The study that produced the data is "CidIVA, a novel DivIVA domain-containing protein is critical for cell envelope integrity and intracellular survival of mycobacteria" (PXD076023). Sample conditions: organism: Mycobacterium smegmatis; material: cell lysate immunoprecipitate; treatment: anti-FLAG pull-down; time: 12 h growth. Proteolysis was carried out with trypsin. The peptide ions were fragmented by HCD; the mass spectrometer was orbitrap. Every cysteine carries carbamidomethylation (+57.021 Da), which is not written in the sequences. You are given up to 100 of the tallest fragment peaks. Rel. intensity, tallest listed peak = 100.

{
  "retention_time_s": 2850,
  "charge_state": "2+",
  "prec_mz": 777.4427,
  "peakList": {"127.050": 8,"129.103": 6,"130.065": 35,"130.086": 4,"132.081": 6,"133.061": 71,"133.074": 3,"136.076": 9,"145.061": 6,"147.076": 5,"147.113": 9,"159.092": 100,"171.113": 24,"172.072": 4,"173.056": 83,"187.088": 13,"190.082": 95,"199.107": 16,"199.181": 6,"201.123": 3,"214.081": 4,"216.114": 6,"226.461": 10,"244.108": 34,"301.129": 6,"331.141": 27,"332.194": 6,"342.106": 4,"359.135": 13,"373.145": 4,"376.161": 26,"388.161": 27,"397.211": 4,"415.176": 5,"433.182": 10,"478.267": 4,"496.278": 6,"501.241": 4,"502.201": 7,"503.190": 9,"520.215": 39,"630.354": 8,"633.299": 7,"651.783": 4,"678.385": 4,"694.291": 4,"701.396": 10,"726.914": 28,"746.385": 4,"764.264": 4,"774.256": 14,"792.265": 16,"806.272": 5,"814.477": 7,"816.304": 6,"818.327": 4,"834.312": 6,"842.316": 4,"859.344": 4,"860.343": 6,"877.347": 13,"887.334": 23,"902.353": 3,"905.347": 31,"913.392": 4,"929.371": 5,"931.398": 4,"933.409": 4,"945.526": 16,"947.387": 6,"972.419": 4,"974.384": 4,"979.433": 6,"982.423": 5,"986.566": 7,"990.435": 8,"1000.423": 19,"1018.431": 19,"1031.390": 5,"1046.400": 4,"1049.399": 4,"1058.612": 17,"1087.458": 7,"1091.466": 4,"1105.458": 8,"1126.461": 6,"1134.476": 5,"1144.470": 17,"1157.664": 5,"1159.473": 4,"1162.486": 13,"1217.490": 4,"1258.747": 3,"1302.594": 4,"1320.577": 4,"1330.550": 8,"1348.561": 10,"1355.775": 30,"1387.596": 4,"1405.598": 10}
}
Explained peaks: 147.11 [y1], 332.19 [y4], 630.35 [y7], 701.40 [y8], 814.48 [y9], 945.53 [y10], 1058.61 [y11], 1157.66 [y12], 1355.78 [y14], 678.39 [y14²⁺], 726.91 [y15²⁺], 199.11 [b2], 397.21 [b4], 496.28 [b5], 129.10 [y1-H2O], 130.09 [y1-NH3], 478.27 [b5-H2O], 171.11 [a2]
Top hit: TPPTVIMLAGLQGAGK
ID confidence: high
Next best: nothing close
Calculated mass: 1552.8647 Da; Order not shown by the fragments: P3-T4, G10-Q12, G13-G15